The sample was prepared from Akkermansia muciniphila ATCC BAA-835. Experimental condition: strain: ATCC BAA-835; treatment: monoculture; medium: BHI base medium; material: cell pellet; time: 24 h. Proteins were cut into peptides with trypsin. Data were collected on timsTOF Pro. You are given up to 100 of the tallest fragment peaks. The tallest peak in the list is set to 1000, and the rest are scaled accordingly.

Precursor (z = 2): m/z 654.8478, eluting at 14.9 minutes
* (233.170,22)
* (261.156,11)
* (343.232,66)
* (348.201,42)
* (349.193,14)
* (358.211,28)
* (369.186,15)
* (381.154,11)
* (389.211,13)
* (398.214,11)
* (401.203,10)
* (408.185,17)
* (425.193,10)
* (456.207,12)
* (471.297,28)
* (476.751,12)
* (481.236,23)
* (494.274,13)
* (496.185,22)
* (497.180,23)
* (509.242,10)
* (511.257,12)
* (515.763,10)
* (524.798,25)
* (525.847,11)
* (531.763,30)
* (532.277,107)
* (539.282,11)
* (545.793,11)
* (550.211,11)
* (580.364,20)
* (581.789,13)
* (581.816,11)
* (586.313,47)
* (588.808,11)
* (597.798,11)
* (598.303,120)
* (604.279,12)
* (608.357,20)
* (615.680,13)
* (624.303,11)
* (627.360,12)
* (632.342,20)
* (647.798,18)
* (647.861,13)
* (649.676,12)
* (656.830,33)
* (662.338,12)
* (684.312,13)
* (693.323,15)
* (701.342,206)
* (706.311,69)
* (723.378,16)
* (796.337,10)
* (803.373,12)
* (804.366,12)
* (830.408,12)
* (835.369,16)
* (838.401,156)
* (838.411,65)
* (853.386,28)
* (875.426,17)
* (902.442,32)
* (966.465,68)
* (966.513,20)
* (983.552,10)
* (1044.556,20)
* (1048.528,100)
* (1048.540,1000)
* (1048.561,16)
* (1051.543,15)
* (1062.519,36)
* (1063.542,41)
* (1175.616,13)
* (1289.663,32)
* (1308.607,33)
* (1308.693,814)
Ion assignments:
y3 +PVK: 343.232
y6 +GAD: 586.313
y7 +N[Deamidated]: 701.342
y8 +H: 838.401
y10 +PI: 1048.540
y11^2 +F: 598.303
b2 +IF: 261.156
b3 +P: 358.211
b4 +I: 471.297
b5 +H: 608.357
b6 +N[Deamidated]: 723.378
b9 +GAD: 966.465
b11^2 +PV: 581.789
y7-17: 684.312
y10-18^2: 515.763
p: 1308.693
int. PIH: 348.201
Proposed peptide: IFPIHN[Deamidated]GADPVK
Assignment confidence: confident, 99%
Mods: deamidation on N6
Elemental formula: C61H93N15O17
Mass error: -4.8 ppm
Intensity explained: 67%
Bond coverage: 8 of 11
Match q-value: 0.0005
From protein: starch synthase (Amuc_1869, B2UN72)
Location: 235-246
Organism: Akkermansia muciniphila
Neutral mass: 1307.681 Da